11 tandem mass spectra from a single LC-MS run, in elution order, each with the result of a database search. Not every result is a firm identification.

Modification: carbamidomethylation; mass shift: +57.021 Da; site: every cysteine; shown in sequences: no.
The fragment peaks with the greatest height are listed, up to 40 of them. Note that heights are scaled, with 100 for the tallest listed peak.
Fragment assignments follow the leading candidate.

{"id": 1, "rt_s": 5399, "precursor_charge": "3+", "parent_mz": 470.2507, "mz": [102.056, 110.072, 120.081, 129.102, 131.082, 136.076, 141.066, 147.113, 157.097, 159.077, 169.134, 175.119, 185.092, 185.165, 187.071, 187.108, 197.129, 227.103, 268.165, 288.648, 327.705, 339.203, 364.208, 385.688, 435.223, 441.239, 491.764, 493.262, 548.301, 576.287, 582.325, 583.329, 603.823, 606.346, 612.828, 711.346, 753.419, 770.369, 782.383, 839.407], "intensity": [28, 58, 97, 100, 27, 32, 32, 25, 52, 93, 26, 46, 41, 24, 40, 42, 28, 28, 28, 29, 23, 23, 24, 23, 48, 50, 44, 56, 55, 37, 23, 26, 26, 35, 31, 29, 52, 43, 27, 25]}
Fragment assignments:
mz,ion
175.12,y1
576.29,y4
288.65,y4++
770.37,y6
385.69,y6++
435.22,y7++
491.76,y8++
548.30,y9++
612.83,y10++
441.24,y11+++
185.09,b2
603.82,y10-H2O++
157.10,a2
102.06,immonium E
110.07,immonium H
136.08,immonium Y
Best hit: SPELLVGHHYTR, probability 99%
Mods: none; Chemical formula: C63H97N19O18; Calculated mass: 1407.7259 Da; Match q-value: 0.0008

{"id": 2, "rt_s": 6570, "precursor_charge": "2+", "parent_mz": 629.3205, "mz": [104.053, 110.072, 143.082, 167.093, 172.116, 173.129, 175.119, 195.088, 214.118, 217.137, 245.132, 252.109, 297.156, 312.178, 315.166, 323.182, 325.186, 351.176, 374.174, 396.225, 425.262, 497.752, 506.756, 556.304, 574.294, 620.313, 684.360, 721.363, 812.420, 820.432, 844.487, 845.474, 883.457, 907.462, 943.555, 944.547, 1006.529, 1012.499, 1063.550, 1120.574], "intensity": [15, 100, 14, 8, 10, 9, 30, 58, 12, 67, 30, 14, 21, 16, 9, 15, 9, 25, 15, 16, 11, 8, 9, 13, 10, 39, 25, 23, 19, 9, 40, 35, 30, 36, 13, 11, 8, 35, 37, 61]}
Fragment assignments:
mz,ion
175.12,y1
574.29,y6
721.36,y7
820.43,y8
907.46,y9
1006.53,y10
1063.55,y11
1120.57,y12
195.09,b2
252.11,b3
351.18,b4
167.09,a2
323.18,a4
620.31,precursor-H2O++
214.12,internal GGV
110.07,immonium H
Best hit: HGGVSVFGGVGER, probability 99%
Mods: none; Chemical formula: C54H84N18O17; Calculated mass: 1256.6262 Da; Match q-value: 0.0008

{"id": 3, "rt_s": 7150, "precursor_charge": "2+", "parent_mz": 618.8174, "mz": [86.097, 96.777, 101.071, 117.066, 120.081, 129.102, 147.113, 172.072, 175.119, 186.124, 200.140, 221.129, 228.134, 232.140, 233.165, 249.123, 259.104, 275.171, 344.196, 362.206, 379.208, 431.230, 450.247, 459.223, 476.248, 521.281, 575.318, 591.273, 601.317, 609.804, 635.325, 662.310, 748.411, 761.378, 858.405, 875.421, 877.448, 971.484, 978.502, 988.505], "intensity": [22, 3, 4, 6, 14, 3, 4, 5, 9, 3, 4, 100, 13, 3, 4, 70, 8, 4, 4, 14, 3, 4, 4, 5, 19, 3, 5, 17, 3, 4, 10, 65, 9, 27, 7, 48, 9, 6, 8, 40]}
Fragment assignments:
mz,ion
147.11,y1
275.17,y3
591.27,y6
662.31,y7
988.51,y10
249.12,b2
362.21,b3
476.25,b4
575.32,b5
761.38,b7
875.42,b8
129.10,y1-H2O
200.14,y2-H2O
971.48,y10-NH3
344.20,b3-H2O
459.22,b4-NH3
858.41,b8-NH3
221.13,a2
609.80,precursor-H2O++
228.13,internal LN
259.10,internal NSG
86.10,immonium L/I
120.08,immonium F
Best hit: TFLNVADNSGAK, probability 99%
Mods: none; Chemical formula: C53H85N15O19; Calculated mass: 1235.6146 Da; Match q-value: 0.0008

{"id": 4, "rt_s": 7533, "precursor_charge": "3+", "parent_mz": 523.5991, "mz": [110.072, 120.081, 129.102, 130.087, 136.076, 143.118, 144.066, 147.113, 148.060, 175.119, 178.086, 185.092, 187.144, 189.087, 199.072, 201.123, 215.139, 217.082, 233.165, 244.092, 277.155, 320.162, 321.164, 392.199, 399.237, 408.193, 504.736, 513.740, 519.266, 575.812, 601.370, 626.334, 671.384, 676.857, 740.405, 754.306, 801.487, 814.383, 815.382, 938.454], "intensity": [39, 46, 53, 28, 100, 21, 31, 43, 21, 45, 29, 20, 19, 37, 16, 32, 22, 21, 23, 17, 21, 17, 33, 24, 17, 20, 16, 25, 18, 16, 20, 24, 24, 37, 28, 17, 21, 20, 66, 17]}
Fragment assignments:
mz,ion
147.11,y1
938.45,y9
519.27,y10++
575.81,y11++
626.33,y12++
676.86,y13++
217.08,b2
129.10,y1-H2O
130.09,y1-NH3
199.07,b2-H2O
189.09,a2
Best hit: DTTTIVAEGNEVAVK with a sodium ion in place of a proton (+21.982 Da) (unlocalised), probability 40%

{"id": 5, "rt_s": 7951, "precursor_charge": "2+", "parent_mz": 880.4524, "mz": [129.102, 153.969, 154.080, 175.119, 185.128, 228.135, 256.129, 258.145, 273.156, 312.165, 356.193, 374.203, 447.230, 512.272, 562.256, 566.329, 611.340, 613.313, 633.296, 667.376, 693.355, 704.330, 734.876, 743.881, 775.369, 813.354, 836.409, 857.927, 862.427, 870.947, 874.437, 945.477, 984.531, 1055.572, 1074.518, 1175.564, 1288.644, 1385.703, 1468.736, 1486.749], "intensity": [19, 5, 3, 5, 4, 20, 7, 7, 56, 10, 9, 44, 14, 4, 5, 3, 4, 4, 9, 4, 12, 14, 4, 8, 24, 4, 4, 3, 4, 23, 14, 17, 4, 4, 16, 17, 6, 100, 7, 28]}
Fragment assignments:
mz,ion
175.12,y1
447.23,y4
562.26,y5
633.30,y6
704.33,y7
775.37,y8
874.44,y9
945.48,y10
1074.52,y11
1175.56,y12
1288.64,y13
1385.70,y14
693.36,y14++
1486.75,y15
743.88,y15++
1468.74,y15-H2O
734.88,y15-H2O++
512.27,internal PLTEA
611.34,internal PLTEAV
Best hit: MK[Methyl]TPLTEAVAAADSQGR, probability 85%
Mods: methylation on K2; Chemical formula: C73H126N22O26S; Calculated mass: 1758.8934 Da; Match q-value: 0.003

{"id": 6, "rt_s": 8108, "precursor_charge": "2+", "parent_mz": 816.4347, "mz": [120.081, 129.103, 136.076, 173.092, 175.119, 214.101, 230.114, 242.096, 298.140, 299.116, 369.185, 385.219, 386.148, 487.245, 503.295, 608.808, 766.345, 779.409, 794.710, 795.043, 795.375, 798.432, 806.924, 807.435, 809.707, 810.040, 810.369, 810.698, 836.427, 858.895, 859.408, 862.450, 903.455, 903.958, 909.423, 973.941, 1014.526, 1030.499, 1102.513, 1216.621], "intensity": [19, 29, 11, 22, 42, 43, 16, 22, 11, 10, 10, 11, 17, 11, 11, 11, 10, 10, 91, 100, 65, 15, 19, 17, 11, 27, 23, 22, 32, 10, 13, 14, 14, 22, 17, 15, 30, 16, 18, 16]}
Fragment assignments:
mz,ion
175.12,y1
862.45,y8
385.22,b3
487.25,y9-H2O++
806.92,precursor-H2O++
136.08,immonium Y
Best hit: LRDAALELGPYGAER picked at isotope +1, probability 45%

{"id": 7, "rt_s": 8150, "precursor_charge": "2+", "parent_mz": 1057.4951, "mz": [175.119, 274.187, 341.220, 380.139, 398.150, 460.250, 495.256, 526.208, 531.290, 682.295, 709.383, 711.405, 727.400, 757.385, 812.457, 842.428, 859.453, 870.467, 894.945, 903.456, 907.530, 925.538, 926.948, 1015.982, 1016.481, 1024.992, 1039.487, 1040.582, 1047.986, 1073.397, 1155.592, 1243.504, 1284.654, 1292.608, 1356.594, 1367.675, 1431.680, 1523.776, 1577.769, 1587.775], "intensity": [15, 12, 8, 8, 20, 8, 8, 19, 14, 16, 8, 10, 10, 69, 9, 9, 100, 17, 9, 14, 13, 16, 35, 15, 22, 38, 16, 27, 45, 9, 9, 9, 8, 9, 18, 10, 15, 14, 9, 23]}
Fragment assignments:
mz,ion
175.12,y1
274.19,y2
460.25,y4
531.29,y5
757.39,y7
870.47,y8
1040.58,y10
1155.59,y11
1284.65,y12
1431.68,y13
1587.78,y15
926.95,y17++
398.15,b3
526.21,b4
682.30,b6
1073.40,b9
1243.50,b11
1356.59,b12
1367.68,y13-CH4SO
1523.78,y15-CH4SO
894.95,y17-CH4SO++
380.14,b3-H2O
1024.99,precursor-CH4SO++
1047.99,precursor-H2O++
Best hit: EMHQGVM[Oxidation]EDGLLPEAGEVR picked at isotope +1, probability 99%
Mods: oxidation on M7; Chemical formula: C87H141N25O32S2; Calculated mass: 2111.9616 Da; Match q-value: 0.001

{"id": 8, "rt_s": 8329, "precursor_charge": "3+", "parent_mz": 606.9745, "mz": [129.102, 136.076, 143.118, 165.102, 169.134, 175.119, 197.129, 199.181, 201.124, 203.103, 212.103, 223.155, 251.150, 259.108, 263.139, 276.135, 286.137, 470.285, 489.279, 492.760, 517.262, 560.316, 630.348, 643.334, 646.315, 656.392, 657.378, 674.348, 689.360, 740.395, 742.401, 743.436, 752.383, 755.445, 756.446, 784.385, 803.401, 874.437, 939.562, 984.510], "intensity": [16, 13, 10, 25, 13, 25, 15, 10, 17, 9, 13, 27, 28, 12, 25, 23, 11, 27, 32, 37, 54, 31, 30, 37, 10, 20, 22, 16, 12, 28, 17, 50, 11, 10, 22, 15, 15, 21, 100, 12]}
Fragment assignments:
mz,ion
175.12,y1
489.28,y5
560.32,y6
689.36,y7
803.40,y8
874.44,b8
Best hit: KLAGELM[Oxidation]DAANEAGSAVR, probability 90%
Mods: oxidation on M7; Chemical formula: C74H127N23O28S; Calculated mass: 1817.8942 Da; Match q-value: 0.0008

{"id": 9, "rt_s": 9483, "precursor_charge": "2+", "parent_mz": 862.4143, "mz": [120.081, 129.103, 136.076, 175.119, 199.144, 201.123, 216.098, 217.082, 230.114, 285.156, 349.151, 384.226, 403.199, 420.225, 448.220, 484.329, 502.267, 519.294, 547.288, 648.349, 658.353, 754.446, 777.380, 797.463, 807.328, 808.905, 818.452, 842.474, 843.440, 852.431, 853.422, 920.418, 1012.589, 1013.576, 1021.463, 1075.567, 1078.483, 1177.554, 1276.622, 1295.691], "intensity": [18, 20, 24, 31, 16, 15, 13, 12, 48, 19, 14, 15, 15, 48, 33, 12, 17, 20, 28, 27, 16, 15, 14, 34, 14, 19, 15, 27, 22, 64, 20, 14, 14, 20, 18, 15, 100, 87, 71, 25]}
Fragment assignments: -
Best hit: none found

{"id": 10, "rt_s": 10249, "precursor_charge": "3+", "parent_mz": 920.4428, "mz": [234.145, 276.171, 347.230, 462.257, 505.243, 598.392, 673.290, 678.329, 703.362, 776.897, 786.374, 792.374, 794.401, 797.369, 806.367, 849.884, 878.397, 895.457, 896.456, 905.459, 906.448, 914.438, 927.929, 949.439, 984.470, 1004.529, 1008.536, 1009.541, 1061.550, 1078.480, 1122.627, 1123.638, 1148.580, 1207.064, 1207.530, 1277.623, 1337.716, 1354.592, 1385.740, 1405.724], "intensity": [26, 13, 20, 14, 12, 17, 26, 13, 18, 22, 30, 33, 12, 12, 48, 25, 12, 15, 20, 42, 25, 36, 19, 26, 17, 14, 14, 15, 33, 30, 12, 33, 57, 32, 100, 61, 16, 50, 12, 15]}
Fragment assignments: -
Best hit: unidentified

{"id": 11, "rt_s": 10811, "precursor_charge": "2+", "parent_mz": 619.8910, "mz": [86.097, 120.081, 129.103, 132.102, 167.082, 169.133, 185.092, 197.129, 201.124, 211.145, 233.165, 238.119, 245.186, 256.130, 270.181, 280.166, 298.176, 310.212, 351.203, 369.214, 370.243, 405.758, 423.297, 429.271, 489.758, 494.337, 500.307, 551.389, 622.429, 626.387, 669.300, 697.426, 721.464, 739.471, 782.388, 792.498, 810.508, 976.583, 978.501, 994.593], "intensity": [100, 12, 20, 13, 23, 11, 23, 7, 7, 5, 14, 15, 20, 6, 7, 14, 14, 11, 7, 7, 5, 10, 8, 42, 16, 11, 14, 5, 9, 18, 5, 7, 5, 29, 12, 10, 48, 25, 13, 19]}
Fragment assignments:
mz,ion
132.10,y1
245.19,y2
429.27,y4
500.31,y5
626.39,b6
739.47,b7
370.24,b7++
810.51,b8
405.76,b8++
994.59,b10
721.46,b7-H2O
792.50,b8-H2O
976.58,b10-H2O
167.08,internal PS-H2O
185.09,internal PS
201.12,internal SI
211.15,internal PL
238.12,internal APS-H2O
256.13,internal APS
280.17,internal PSI-H2O
298.18,internal PSI
310.21,internal PLV
369.21,internal IAPS
423.30,internal PLVI
494.34,internal PLVIA
86.10,immonium L/I
Best hit: STKPLVIAPSIL, probability 85%
Mods: none; Chemical formula: C58H103N13O16; Calculated mass: 1237.7646 Da; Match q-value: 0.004

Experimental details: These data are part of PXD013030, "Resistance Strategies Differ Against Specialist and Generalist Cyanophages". Enzymatic digestion was performed using trypsin. The instrument was Q Exactive, and the fragmentation method was HCD.